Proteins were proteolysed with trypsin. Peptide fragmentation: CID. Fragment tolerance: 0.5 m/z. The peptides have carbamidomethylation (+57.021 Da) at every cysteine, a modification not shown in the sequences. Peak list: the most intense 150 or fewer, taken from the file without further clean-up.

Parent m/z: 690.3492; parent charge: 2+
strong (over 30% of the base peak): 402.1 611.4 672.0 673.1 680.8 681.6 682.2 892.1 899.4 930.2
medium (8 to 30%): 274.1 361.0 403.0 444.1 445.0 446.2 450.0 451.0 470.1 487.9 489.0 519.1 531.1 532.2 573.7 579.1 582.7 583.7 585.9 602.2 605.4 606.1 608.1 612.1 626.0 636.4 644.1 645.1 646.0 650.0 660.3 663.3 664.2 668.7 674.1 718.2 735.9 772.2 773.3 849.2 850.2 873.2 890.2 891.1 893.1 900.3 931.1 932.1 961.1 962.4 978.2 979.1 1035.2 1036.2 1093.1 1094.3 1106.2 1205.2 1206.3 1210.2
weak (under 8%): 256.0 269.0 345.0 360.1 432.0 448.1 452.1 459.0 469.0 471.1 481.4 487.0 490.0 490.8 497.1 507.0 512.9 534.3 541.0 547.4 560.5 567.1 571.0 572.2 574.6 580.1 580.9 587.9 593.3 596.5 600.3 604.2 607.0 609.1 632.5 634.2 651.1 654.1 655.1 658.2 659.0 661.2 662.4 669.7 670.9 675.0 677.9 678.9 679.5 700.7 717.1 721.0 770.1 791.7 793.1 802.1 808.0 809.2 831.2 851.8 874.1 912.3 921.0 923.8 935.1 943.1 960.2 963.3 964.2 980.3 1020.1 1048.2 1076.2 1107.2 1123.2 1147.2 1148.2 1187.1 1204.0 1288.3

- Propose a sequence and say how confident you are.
  ASQYGTQLEGAVR (very strong)

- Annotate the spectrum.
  [(269.0, "b3-H2O"), (274.1, "y2"), (345.0, "y3"), (402.1, "y4"), (403.0, "y4 M+1"), (432.0, "b4-H2O"), (450.0, "b4"), (489.0, "b5-H2O"), (507.0, "b5"), (531.1, "y5"), (608.1, "b6"), (609.1, "b6 M+1"), (611.4, "y11++"), (644.1, "y6"), (681.6, "parent-H2O++"), (682.2, "parent-NH3++"), (718.2, "b7-H2O"), (772.2, "y7"), (773.3, "y7 M+1"), (831.2, "b8-H2O"), (849.2, "b8"), (873.2, "y8"), (874.1, "y8 M+1"), (912.3, "y9-H2O"), (930.2, "y9"), (931.1, "y9 M+1"), (960.2, "b9-H2O"), (961.1, "b9-NH3"), (978.2, "b9"), (979.1, "b9 M+1"), (1035.2, "b10"), (1106.2, "b11"), (1107.2, "b11 M+1"), (1205.2, "b12"), (1206.3, "b12 M+1")]

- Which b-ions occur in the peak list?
  b4, b5, b6, b8, b9, b10, b11 and b12.

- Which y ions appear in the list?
  y2, y3, y4, y5, y6, y7, y8, y9 and y11.

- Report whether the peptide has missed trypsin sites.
  No.

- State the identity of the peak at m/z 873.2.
  It is y8 at m/z 873.2: the last 8 residues (TQLEGAVR), charge 1+.